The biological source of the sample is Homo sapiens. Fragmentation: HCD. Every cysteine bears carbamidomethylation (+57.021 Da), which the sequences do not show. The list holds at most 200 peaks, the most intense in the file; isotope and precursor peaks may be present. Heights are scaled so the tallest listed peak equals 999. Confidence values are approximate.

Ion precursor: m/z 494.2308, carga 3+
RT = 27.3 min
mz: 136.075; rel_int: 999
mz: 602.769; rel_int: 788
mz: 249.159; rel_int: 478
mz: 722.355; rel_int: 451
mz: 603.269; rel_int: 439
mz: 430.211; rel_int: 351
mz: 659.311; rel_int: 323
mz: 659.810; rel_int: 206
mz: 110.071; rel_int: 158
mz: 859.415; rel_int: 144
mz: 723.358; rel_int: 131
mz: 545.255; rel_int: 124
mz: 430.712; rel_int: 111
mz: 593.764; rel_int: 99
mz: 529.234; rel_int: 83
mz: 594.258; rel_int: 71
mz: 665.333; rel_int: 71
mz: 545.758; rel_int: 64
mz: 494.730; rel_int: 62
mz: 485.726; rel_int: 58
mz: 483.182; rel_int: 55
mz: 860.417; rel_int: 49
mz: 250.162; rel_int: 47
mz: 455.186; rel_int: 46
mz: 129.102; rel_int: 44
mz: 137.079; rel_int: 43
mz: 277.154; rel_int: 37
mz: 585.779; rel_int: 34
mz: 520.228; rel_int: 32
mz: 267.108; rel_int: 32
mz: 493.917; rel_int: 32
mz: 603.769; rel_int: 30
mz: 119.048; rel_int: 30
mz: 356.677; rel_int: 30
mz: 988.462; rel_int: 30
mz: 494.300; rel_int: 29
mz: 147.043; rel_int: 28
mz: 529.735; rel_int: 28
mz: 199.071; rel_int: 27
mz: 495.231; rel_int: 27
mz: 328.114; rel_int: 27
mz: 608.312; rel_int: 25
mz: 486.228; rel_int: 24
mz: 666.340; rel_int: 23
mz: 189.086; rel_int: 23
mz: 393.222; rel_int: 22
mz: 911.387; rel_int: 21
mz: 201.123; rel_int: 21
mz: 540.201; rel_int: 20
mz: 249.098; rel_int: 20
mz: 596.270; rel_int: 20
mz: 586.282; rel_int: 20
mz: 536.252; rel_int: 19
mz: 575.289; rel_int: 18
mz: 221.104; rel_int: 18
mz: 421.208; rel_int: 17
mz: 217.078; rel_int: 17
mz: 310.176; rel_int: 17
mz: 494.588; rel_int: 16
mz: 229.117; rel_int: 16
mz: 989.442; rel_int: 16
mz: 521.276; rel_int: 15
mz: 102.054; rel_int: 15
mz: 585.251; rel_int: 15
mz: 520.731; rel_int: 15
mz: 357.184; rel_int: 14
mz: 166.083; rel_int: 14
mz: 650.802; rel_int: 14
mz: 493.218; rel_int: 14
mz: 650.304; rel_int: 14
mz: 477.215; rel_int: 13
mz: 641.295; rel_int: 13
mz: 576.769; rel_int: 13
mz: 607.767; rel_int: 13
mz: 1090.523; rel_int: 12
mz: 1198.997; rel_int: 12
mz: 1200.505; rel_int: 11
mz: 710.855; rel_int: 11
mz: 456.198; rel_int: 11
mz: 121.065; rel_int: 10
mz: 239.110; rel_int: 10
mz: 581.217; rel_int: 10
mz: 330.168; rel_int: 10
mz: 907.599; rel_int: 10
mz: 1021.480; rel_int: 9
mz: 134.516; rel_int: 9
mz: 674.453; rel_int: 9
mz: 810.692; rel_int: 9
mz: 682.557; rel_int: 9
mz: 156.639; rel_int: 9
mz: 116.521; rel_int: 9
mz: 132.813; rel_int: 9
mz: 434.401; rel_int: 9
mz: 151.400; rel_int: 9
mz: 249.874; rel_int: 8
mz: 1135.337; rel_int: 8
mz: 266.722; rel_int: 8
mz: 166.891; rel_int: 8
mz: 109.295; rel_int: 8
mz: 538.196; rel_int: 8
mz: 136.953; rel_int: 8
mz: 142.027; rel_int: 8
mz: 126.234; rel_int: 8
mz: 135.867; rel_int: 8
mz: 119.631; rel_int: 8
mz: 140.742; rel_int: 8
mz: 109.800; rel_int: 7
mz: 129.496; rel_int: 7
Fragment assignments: 166.083 -> y1 +F; 393.222 -> y3 +AR; 521.276 -> y4 +Q; 608.312 -> y5 +S; 665.333 -> y6 +G; 722.355 -> y7 +G; 859.415 -> y8 +H; 430.211 -> y8++; 988.462 -> y9 +E; 545.255 -> y10++ +T; 602.769 -> y11++ +D; 659.311 -> y12++ +I; 277.154 -> b2 +YI; 421.208 -> y8-H2O++; 485.726 -> y9-H2O++; 536.252 -> y10-H2O++; 593.764 -> y11-H2O++; 650.304 -> y12-H2O++; 650.802 -> y12-NH3++; 249.159 -> a2; 201.123 -> internal-ID-CO; 229.117 -> internal-ID; 249.098 -> internal-EH-H2O; 267.108 -> internal-EH; 483.182 -> internal-DTEH; 102.054 -> E immonium; 110.071 -> H immonium; 136.075 -> Y immonium; 137.079 -> Y immonium iso1; 250.162 -> a2 iso1; 430.712 -> y8++ iso1; 486.228 -> y9-H2O++ iso1; 545.758 -> y10++ iso1; 603.269 -> y11++ iso1; 603.769 -> y11++ iso2; 659.810 -> y12++ iso1; 666.340 -> y6 iso1; 723.358 -> y7 iso1; 860.417 -> y8 iso1
Peptide matches:
- YIDTEHGGSQARF	medium
- YIN(deam)TEHGGSQARF	very low